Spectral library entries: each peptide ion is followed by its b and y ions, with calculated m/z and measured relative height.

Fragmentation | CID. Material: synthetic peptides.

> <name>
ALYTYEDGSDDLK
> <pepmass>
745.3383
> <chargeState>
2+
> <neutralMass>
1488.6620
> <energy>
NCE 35
mz;norm. int.;ion
260.197;59;y2
348.192;92;b3
375.169;31;y7++
375.224;31;y3
449.239;135;b4
490.251;66;y4
521.222;17;y9++
571.746;15;y10++
577.283;67;y5
612.303;119;b5
634.304;194;y6
653.278;999;y11++
709.820;38;y12++
741.345;1;b6
749.331;17;y7
856.372;94;b7
878.374;561;y8
913.394;31;b8
1000.426;25;b9
1041.437;492;y9
1115.453;32;b10
1142.485;491;y10
1230.480;70;b11
1305.548;221;y11
1343.564;59;b12
END

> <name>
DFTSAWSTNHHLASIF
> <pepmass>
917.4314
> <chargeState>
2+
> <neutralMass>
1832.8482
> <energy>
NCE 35
mz;norm. int.;ion
263.103;8;b2
279.170;8;y2
364.150;22;b3
366.202;8;y3
437.239;19;y4
451.182;7;b4
520.270;7;y9++
522.219;52;b5
550.324;18;y5
563.786;7;y10++
574.244;20;b10++
642.773;120;b11++
656.825;33;y11++
687.382;69;y6
692.344;49;y12++
699.315;289;b12++
708.299;85;b6
734.834;999;b13++
735.860;108;y13++
778.350;605;b14++
786.384;90;y14++
795.331;51;b7
824.441;90;y7
834.892;427;b15++
859.918;180;y15++
896.378;79;b8
938.484;49;y8
1010.421;15;b9
1039.532;99;y9
1126.564;296;y10
1147.480;71;b10
1284.539;75;b11
1312.643;205;y11
1383.680;38;y12
1397.623;107;b12
1468.660;52;b13
1470.712;33;y13
1555.692;7;b14
1571.760;10;y14
END

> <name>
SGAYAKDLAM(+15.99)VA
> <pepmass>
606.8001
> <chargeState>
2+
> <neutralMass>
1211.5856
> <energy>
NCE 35
mz;norm. int.;ion
189.123;41;y2
216.098;17;b3
336.159;75;y3
379.161;48;b4
382.205;2;y7++
407.196;86;y4
450.198;56;b5
499.255;33;y9++
512.742;632;b10++
520.280;10;y5
534.773;33;y10++
562.276;999;b11++
563.284;28;y11++
578.293;62;b6
635.307;17;y6
693.320;17;b7
763.402;65;y7
806.404;113;b8
834.439;68;y8
877.441;136;b9
997.502;24;y9
1024.477;284;b10
1123.545;2;b11
END

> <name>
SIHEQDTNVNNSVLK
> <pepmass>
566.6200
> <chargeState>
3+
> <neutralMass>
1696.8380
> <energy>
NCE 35
mz;norm. int.;ion
180.136;1;y3++
201.123;6;b2
234.116;2;b4++
260.197;72;y2
280.674;4;y5++
298.145;3;b5++
337.695;57;y6++
338.182;57;b3
355.659;21;b6++
359.265;22;y3
387.229;96;y7++
406.183;129;b7++
444.251;98;y8++
446.297;97;y4
463.204;190;b8++
467.225;19;b4
494.775;97;y9++
512.738;514;b9++
552.288;136;y10++
560.340;245;y5
595.283;26;b5
616.318;7;y11++
626.781;54;b11++
670.297;29;b12++
674.383;999;y6
680.839;1;y12++
710.310;121;b6
719.831;116;b13++
749.368;30;y13++
773.452;212;y7
776.374;90;b14++
811.358;92;b7
887.495;113;y8
925.401;192;b8
988.542;2;y9
1024.469;25;b9
1103.569;1;y10
1138.512;1;b10
1231.628;1;y11
1438.656;1;b13
END

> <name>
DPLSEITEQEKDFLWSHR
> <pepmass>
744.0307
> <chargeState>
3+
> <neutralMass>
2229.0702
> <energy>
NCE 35
mz;norm. int.;ion
213.087;6;b2
293.148;6;y4++
312.178;20;y2
326.171;66;b3
349.690;7;y5++
399.210;52;y3
413.203;36;b4
423.224;29;y6++
480.738;9;y7++
542.246;32;b5
544.785;24;y8++
585.289;148;y4
609.307;18;y9++
635.812;19;b11++
655.330;51;b6
673.336;90;y10++
693.325;49;b12++
698.373;65;y5
737.857;1;y11++
756.377;12;b7
766.859;24;b13++
788.381;276;y12++
823.401;38;b14++
844.923;370;y13++
845.442;370;y6
885.420;20;b8
909.444;361;y14++
916.441;17;b15++
952.961;999;y15++
960.469;48;y7
1009.503;234;y16++
1013.479;10;b9
1028.487;18;b17++
1088.564;11;y8
1142.521;13;b10
1217.606;6;y9
1270.616;4;b11
1345.665;5;y10
1385.643;18;b12
1474.707;1;y11
1532.712;7;b13
1575.755;1;y12
1645.796;5;b14
1688.839;1;y13
1918.907;1;b16
END

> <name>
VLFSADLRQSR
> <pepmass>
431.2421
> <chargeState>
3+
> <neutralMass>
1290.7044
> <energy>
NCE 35
mz;norm. int.;ion
175.119;7;y1
213.160;88;b2
262.151;1;y2
273.659;2;y4++
330.201;104;y5++
360.228;26;b3
387.714;11;y6++
390.210;2;y3
423.233;36;y7++
447.260;6;b4
451.758;1;b8++
466.749;80;y8++
515.788;5;b9++
518.297;3;b5
540.283;999;y9++
546.311;14;y4
559.304;3;b10++
596.825;70;y10++
633.324;15;b6
659.395;1;y5
746.408;1;b7
774.422;1;y6
902.509;1;b8
END